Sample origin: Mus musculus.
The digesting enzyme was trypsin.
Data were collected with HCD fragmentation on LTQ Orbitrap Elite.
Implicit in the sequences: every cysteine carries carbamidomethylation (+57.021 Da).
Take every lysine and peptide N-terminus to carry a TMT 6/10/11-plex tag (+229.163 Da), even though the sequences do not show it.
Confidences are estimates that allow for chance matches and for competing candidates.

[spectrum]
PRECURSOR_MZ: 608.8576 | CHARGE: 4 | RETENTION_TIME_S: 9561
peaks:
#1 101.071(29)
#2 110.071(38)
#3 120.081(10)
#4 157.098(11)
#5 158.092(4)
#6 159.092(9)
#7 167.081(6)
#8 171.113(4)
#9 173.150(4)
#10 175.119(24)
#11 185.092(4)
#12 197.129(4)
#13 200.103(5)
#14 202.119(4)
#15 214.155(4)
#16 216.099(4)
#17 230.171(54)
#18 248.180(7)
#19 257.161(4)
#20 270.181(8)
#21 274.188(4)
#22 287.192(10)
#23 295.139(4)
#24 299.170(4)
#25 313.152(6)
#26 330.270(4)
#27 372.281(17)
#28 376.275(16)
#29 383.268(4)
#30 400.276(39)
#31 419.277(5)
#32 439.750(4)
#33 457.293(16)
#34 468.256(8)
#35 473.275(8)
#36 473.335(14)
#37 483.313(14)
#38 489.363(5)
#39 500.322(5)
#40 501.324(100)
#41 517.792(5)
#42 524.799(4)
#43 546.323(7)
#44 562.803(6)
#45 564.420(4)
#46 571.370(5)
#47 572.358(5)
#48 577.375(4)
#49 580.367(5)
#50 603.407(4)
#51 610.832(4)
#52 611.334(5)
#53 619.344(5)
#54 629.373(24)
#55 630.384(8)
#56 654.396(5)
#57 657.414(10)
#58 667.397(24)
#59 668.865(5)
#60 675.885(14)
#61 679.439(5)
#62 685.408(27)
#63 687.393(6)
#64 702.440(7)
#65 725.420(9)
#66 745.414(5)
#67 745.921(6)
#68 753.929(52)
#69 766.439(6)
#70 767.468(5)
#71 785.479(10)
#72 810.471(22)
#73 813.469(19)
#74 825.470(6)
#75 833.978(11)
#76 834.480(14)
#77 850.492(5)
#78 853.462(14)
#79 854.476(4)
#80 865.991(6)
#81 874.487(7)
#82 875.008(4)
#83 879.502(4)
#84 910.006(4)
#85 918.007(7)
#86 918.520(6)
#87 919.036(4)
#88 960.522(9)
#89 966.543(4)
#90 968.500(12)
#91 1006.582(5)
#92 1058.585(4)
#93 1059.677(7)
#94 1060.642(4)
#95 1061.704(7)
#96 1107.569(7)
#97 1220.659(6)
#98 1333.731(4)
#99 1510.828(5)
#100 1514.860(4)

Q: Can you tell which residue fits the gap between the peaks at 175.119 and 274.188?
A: The separation is 99.069, consistent with valine (V) at residue mass 99.068.

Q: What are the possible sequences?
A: GLTPSQIGVILRDSHGVAQVR (99%)

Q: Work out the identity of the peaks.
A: {"imm Q": 101.071, "imm H": 110.071, "int(GV)": 157.098, "y(1)-NH3": 158.092, "int(PS-H2O)": 167.081, "int(IG)": 171.113, "y(1)": 175.119, "int(PS)": 185.092, "int(AQ)": 200.103, "int(SQ)": 216.099, "intact tag": 230.171, "y(2)-NH3": 257.161, "int(IGV)": 270.181, "y(2)": 274.188, "b(1)": 287.192, "int(PSQ-H2O)": 295.139, "int(QIG)": 299.170, "int(PSQ)": 313.152, "a(2)": 372.281, "int(IGVI)": 383.268, "b(2)": 400.276, "a(3)": 473.335, "b(3)-H2O": 483.313, "b(3)": 501.324, "y(10)^2": 562.803, "y(5)": 572.358, "b(4)-H2O": 580.367, "y(11)-NH3^2": 610.832, "y(11)-NH3^2 M+1": 611.334, "y(11)^2": 619.344, "y(6)": 629.373, "a(5)": 657.414, "b(5)-H2O": 667.397, "y(12)^2": 675.885, "b(5)": 685.408, "y(13)^2": 725.420, "y(14)-NH3^2": 745.414, "y(14)-NH3^2 M+1": 745.921, "y(14)^2": 753.929, "y(7)": 766.439, "y(15)^2": 810.471, "b(6)": 813.469, "b(14)-NH3^2": 825.470, "b(14)^2": 833.978, "b(14)^2 M+1": 834.480, "y(8)": 853.462, "y(16)-NH3^2": 865.991, "y(17)^2": 918.007, "y(18)^2": 966.543, "y(9)": 968.500, "y(10)-NH3": 1107.569, "y(11)-NH3": 1220.659, "y(12)-NH3": 1333.731}

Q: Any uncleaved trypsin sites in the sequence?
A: Missed sites: 1, after R12.